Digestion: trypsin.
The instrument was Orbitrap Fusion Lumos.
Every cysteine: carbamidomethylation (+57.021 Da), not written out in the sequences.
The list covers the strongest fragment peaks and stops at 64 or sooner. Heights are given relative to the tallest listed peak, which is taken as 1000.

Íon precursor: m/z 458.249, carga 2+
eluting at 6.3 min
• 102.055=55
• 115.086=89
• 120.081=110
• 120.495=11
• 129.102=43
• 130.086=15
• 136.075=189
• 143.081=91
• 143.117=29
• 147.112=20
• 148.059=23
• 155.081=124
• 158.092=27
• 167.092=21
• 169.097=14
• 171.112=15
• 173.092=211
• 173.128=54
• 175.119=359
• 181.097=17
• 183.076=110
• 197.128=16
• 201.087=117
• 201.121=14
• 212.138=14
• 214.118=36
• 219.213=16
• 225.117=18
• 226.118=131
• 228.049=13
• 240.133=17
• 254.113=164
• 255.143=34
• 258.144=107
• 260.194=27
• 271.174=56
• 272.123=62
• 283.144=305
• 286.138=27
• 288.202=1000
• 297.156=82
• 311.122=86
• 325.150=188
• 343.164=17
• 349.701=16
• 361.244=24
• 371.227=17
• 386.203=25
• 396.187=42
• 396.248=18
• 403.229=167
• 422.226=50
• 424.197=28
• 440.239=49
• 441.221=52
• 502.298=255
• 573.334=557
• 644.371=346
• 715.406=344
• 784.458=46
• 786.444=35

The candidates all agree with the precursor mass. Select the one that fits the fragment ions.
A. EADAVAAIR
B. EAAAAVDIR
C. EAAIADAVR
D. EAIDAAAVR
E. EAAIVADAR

Candidate B: EAAAAVDIR. Count of matched b and y ions: 5 for A, 11 for B, 6 for C, 4 for D and 6 for E.

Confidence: 99%
Peak assignments: y1 (175.12) | y2 (288.20) | y3 (403.23) | y4 (502.30) | y5 (573.33) | y6 (644.37) | y7 (715.41) | y8 (786.44) | b2 (201.09) | b3 (272.12) | b4 (343.16) | y1-NH3 (158.09) | y2-NH3 (271.17) | y3-NH3 (386.20) | b2-H2O (183.08) | b3-H2O (254.11) | b4-H2O (325.15) | b5-H2O (396.19) | a1 (102.06) | a2 (173.09) | AA-CO internal (115.09) | AA internal (143.08) | AV-CO internal (143.12) | AV internal (171.11) | AAA internal (214.12) | AVD internal (286.14)